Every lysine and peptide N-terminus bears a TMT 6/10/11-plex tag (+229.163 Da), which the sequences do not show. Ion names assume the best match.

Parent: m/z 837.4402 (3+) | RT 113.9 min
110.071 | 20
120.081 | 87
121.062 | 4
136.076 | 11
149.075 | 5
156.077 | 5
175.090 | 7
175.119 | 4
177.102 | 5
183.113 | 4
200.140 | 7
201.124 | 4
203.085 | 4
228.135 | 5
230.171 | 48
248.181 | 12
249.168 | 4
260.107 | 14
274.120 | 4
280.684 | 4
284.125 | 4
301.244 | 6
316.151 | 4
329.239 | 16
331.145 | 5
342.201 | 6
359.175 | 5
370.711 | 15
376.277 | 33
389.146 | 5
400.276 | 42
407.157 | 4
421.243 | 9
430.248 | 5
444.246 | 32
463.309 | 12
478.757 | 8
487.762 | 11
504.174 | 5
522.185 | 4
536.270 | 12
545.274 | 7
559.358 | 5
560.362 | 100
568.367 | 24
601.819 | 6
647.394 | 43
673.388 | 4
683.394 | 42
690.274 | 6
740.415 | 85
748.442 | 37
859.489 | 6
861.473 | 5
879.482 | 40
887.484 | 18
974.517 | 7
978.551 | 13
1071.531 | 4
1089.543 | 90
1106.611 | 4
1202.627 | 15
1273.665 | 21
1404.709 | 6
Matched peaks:
mz,ion
376.28,y1 +K
463.31,y2 +S
560.36,y3 +P
280.68,y3(2+)
647.39,y4 +S
748.44,y5 +T
879.48,y6 +M
978.55,y7 +V
1106.61,y8 +Q
329.24,b1 +V
400.28,b2 +A
568.37,b4 +PA
683.39,b5 +D
740.42,b6 +G
887.48,b7 +F
974.52,b8 +S
1089.54,b9 +D
1202.63,b10 +L
1273.67,b11 +A
1404.71,b12 +M
861.47,y6-H2O
1071.53,b9-H2O
301.24,a1
859.49,a7
175.09,int(AM-CO)
200.14,int(QV-CO)
203.09,int(AM)
228.14,int(QV)
260.11,int(MQ)
284.13,int(PAD)
316.15,int(SDL)
331.15,int(AMQ)
359.18,int(MQV)
407.16,int(DGFS)
120.08,imm. F
230.17,tag ion
Peptide call: VAPADGFSDLAMQVMTSPSK (firm, 99%)
Modified residues: only the fixed ones
Formula: C104[13C]8H182N24[15N]2O34S2
Bonds covered: 18 of 19
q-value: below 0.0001
Protein: Golgi apparatus protein 1 (GLG1, Q92896)
Location: 1125-1144
Taxon: Homo sapiens

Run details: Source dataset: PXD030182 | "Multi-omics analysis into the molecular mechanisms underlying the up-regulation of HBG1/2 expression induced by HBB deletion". The biological material was derived from Homo sapiens. Recorded for this sample: strain: HUDEP2; material: cells; mixed conditions: wild type and HBB knockout. Cleaved with trypsin. Instrument: LTQ Orbitrap, HCD.